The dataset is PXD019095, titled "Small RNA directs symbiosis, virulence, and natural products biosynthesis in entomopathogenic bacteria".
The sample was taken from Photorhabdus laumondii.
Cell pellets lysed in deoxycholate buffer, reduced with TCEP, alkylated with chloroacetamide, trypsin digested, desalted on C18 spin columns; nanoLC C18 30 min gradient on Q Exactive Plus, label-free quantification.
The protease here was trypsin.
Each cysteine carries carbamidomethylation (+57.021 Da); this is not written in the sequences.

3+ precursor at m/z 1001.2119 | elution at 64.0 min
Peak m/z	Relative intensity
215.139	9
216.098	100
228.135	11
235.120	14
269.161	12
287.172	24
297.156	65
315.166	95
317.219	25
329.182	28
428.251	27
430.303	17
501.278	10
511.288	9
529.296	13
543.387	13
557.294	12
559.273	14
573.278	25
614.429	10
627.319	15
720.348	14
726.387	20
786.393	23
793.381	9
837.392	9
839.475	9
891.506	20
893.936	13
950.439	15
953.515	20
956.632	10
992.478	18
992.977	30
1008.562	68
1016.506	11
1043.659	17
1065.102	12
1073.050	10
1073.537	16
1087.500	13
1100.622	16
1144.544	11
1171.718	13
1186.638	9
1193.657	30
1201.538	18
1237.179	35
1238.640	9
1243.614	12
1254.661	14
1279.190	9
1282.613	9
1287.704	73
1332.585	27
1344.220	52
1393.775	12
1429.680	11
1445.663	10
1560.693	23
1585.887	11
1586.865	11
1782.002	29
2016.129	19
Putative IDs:
- NTVITSGEAIPHPVGEEVQSGATLALIIGK [0.99]
Calculated mass: 3000.6132 Da | Explained intensity: 63% | Backbone bonds with an ion: 17 of 29 | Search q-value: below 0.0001 | Source protein: 2-hydroxyhepta-2,4-diene-1,7-dioate isomerase (GPY51_03490, A0A6L9JFZ4) | Position in protein: 43-72 | Species: Photorhabdus laumondii | Order not fixed by the main ion series: N1-T2, G7-E8, P11-H12, P13-V14, G15-V18, G21-L24, I28-K30
Ions assigned:
216.098: b2
315.166: b3
1287.704: y26(2+)
1008.562: y20(2+)
297.156: b3-H2O
1344.220: y27(2+)
1237.179: y25(2+)
1193.657: y24(2+)
1782.002: y18
428.251: b4
317.219: y3
287.172: a3
891.506: y18(2+)
2016.129: y20
430.303: y4
1043.659: y11
1100.622: y22(2+)
235.120: PH internal
529.296: b5
1171.718: y12
543.387: y5
1065.102: y21(2+)
1393.775: y28(2+)
228.135: VQ internal
1586.865: y16 isotope
1585.887: y16
956.632: y10
614.429: y6
215.139: IT internal
511.288: b5-H2O
1279.190: y26-NH3(2+)